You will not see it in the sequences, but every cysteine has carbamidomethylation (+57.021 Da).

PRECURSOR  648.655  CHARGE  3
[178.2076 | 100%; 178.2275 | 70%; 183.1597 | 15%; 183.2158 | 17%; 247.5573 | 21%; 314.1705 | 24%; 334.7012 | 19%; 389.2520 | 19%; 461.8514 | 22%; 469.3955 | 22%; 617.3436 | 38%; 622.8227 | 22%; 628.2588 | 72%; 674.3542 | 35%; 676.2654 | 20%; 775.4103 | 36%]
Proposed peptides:
1. SGQGDALASGPVETGPMK[GG]K, 75%
2. SGQGDALASGPVETGPMKK[GG], 15%
The doubt is over which residue is modified.
Source protein: Serine/threonine-protein kinase mTOR (MTOR, P42345); Protein's organism: Homo sapiens; Measured neutral mass: 1942.943 Da
Explained peaks under the best match: 389.2520 (y(2)) | 617.3436 (y(4)) | 622.8227 (y(11)^2) | 674.3542 (y(5)) | 775.4103 (y(6))

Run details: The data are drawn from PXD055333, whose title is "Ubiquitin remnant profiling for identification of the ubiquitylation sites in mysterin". Species sampled: Homo sapiens. Sample conditions: strain: HEK293T; material: cells; genotype: mysterin wild type overexpression; extract: K-ε-GG ubiquitin remnant peptide enrichment. Protease for the digest: trypsin. Run on Orbitrap Fusion Lumos, fragmented with HCD.